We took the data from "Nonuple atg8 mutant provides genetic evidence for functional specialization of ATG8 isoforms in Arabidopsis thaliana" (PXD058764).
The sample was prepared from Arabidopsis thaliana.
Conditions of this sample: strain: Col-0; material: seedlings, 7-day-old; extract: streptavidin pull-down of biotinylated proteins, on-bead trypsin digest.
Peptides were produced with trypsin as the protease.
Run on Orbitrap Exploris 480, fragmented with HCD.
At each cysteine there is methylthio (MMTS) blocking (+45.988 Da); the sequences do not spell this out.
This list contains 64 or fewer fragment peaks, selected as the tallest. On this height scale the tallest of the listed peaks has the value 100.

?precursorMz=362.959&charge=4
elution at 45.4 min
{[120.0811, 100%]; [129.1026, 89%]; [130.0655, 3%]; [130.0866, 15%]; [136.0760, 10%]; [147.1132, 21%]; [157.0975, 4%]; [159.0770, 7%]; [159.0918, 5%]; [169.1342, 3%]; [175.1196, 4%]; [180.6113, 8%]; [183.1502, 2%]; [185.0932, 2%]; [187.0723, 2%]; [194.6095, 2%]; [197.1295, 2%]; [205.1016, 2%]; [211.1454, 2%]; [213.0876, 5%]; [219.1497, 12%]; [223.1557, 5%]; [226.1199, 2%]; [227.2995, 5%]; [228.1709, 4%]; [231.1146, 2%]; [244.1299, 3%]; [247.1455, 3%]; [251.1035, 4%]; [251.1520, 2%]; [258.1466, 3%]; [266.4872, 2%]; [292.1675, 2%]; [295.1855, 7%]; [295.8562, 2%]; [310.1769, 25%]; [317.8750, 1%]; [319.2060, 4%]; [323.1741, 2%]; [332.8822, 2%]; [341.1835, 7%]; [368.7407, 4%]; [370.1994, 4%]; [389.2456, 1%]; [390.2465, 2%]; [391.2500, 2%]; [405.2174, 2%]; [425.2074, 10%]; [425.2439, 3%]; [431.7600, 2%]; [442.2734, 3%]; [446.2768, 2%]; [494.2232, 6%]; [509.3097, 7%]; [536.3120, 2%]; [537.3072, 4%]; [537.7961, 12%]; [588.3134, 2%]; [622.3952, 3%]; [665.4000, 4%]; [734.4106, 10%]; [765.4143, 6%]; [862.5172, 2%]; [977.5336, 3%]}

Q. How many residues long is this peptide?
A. Number of residues: 12.

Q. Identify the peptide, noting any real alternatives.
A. {"FVKPDKPVIDYK": "99%"}

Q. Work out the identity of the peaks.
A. 120.08 (F immonium), 129.10 (y(1)-H2O), 310.18 (y(2)), 147.11 (y(1)), 130.09 (y(1)-NH3), 537.80 (y(9)++), 219.15 (a(2)), 425.21 (y(3)), 734.41 (y(6)), 136.08 (Y immonium), 341.18 (internal KPD), 213.09 (internal PD), 228.17 (internal VK), 537.31 (internal PDKPV), 244.13 (internal DK), 169.13 (internal PV-CO), 425.24 (internal PVID), 247.15 (b(2)), 977.53 (y(8)), 197.13 (internal PV), 292.17 (y(2)-H2O), 431.76 (y(7)++), 185.09 (internal PD-CO)

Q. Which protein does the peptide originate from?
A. Small RNA degrading nuclease 3 (SDN3, Q8RXK2), residues 179 to 190; number of other genes with the same peptide: 1.

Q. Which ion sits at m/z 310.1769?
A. The ion y(2) gives the peak at m/z 310.1769; it corresponds to the last 2 residues (YK), charge 1+.

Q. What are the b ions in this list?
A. b2.

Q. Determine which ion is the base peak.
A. The peak at m/z 120.0811 is assigned to F immonium, which represents the immonium ion of phenylalanine.